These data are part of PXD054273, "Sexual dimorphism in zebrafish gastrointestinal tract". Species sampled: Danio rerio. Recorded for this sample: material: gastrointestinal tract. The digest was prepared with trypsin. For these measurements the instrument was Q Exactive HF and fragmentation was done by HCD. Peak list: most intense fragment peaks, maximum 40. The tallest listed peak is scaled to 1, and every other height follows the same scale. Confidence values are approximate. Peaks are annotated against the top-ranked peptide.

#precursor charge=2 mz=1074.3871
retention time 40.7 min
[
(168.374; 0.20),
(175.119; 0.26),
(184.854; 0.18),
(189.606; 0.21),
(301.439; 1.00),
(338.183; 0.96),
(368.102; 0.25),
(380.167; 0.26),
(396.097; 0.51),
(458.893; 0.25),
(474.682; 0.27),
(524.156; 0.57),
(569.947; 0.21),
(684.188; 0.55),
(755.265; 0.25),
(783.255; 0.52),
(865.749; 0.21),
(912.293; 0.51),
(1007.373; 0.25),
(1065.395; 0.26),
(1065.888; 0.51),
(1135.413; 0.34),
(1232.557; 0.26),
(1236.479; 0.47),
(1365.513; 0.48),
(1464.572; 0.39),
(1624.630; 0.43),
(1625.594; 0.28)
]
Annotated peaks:
y1	175.119
y2	338.183
a3	368.102
b3	396.097
b4	524.156
b5	684.188
a6	755.265
b6	783.255
b7	912.293
y7	1007.373
y9	1236.479
y10	1365.513
y11	1464.572
y12	1624.630
Proposed sequence: C[+39.9949]DHQC[+57.0215]VETQSC[+57.0215]C[+57.0215]FDYR
Match confidence: 70%
Also possible: none